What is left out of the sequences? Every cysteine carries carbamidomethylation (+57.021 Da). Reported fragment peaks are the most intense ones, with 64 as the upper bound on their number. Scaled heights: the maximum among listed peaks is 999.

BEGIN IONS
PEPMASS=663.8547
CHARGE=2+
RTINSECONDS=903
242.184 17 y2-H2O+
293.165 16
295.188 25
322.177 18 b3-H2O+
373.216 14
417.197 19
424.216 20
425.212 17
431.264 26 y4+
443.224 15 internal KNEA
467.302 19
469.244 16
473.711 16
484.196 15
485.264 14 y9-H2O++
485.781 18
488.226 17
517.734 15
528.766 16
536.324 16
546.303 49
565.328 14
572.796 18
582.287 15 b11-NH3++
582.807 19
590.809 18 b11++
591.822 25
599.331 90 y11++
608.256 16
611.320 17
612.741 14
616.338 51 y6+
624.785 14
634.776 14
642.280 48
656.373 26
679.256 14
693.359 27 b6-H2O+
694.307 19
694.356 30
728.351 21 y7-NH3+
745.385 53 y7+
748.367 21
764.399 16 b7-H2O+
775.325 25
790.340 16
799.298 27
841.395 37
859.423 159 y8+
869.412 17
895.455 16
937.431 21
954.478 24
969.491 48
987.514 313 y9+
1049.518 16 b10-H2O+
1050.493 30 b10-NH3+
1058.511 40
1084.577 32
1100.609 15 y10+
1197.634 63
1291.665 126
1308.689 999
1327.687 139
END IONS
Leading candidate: EPIKNEANNGLK, probability 99%
Calculated mass: 1325.6939 Da; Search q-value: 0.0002; Taxon: Escherichia coli; Observed mass: 1325.695 Da; Order not shown by the fragments: A7-N8, N9-L11

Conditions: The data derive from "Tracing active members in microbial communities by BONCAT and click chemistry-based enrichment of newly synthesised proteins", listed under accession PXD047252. Organisms in this study: Saccharomyces cerevisiae and Escherichia coli str. K-12 substr. W3110. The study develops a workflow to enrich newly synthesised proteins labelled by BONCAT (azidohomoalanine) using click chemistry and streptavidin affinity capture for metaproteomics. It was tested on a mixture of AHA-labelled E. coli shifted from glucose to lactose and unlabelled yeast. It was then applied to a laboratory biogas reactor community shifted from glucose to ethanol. Experimental condition: extract: newly synthesised protein eluate (amino acid-blocked streptavidin beads). The proteins had been digested by trypsin. Run on Bruker Daltonics timsTOF series.